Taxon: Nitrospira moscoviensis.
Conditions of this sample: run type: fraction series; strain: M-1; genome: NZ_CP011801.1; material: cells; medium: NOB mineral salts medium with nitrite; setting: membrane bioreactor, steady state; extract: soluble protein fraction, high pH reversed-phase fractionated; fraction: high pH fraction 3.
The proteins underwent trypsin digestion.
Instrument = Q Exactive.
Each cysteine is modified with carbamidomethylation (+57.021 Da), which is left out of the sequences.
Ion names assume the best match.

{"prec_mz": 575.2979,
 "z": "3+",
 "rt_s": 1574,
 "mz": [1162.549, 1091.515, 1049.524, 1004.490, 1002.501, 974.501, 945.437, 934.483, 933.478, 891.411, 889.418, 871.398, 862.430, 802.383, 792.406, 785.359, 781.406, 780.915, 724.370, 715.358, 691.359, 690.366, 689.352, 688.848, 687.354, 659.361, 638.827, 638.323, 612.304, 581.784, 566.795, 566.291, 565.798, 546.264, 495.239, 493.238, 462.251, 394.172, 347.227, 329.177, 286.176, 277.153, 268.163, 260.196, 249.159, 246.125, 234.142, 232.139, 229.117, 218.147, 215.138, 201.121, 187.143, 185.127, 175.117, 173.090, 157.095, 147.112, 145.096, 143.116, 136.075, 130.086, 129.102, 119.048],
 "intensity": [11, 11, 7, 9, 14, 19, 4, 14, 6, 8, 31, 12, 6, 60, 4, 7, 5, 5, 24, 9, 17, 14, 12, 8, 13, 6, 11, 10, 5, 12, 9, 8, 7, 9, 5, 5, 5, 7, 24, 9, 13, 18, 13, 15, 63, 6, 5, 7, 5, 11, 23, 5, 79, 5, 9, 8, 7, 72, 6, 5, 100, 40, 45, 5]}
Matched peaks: 147.112 y1+ +K, 218.147 y2+ +A, 1004.490 y8+, 1091.515 y9+ +S, 546.264 y9++, 1162.549 y10+ +A, 581.784 y10++, 638.323 y11++ +L, 688.848 y12++ +T, 724.370 y13++ +A, 780.915 y14++ +L, 277.153 b2+ +YL, 689.352 b12++, 129.102 y1-H2O+, 130.086 y1-NH3+, 201.121 y2-NH3+, 329.177 y3-H2O+, 715.358 y13-H2O++, 249.159 a2+, 145.096 internal AT-CO, 173.090 internal AT, 185.127 internal LA, 187.143 internal TL-CO, 215.138 internal TL, 268.163 internal LAT-H2O, 286.176 internal LAT, 136.075 Y immonium, 638.827 y11++ M+1
Ranked matches:
* YLATLASDKEREEAK [0.99]
Mods: none
Elemental formula: C74H122N20O27
Cleavages seen: 10 of 14
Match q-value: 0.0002
Source protein: Cytochrome c-552/4 domain-containing protein (NITMOv2_3615, A0A0K2GHB7)
Location: 408-422
Organism: Nitrospira moscoviensis
Order taken from the database: D8-E12